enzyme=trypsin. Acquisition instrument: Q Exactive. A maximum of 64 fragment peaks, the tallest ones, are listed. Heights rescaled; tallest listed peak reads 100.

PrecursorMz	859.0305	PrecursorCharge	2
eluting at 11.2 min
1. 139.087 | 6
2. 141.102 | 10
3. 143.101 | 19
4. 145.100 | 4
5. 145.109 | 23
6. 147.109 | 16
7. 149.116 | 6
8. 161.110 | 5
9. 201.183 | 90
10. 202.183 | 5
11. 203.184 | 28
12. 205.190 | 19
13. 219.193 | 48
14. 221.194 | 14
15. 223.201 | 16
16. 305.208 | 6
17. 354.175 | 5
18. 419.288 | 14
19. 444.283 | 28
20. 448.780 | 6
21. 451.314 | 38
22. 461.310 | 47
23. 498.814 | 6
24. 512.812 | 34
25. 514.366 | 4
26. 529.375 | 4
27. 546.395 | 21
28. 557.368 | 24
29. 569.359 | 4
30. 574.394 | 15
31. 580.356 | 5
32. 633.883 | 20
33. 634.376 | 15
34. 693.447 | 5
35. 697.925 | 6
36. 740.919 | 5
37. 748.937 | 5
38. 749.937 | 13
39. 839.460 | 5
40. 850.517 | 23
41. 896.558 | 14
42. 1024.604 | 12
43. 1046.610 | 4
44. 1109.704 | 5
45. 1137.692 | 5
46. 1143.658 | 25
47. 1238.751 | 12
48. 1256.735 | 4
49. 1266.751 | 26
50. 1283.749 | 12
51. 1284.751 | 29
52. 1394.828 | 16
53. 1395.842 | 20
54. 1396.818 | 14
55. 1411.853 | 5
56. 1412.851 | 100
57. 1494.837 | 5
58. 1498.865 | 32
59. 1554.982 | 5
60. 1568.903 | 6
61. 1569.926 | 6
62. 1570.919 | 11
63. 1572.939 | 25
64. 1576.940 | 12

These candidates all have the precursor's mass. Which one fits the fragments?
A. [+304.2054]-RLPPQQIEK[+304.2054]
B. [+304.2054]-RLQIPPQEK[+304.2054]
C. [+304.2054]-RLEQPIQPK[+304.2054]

Answer: A
Ion matches (b and y): 16 for A, 10 for B and 7 for C.

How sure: 0.99
Ion assignments: b1 = 461.310; y1 = 451.314; b6++ = 512.812; b8 = 1266.751; y7 = 1143.658; b2-NH3 = 557.368; p-NH3++ = 850.517; a2 = 546.395; b8++ = 633.883; b2 = 574.394; b5 = 896.558; y8-H2O = 1238.751; b6 = 1024.604; intact tag = 305.208; b5++ = 448.780; y2 = 580.356; y3 = 693.447; a7 = 1109.704; b7 = 1137.692; PQQ internal = 354.175; y6 = 1046.610; b7++ = 569.359; y8 = 1256.735